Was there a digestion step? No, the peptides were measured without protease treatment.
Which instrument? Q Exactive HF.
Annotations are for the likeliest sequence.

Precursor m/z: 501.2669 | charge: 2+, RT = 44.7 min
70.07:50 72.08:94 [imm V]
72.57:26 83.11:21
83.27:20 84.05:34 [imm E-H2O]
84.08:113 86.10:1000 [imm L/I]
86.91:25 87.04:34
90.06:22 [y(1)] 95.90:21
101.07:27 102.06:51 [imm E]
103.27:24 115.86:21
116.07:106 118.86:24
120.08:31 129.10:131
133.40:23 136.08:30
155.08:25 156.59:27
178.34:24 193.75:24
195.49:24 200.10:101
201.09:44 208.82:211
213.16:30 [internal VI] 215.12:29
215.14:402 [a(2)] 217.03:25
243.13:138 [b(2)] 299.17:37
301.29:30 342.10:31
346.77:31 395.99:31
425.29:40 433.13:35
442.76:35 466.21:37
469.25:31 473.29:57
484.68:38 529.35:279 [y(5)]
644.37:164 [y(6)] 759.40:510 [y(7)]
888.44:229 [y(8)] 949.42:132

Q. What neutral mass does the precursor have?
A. Using (m/z − 1.00728) × 2, the mass is 1000.519 Da.

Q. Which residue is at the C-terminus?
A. Alanine, A.

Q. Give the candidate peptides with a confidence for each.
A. LEDDARVIA
ID confidence: 0.99
Alternative assignments: none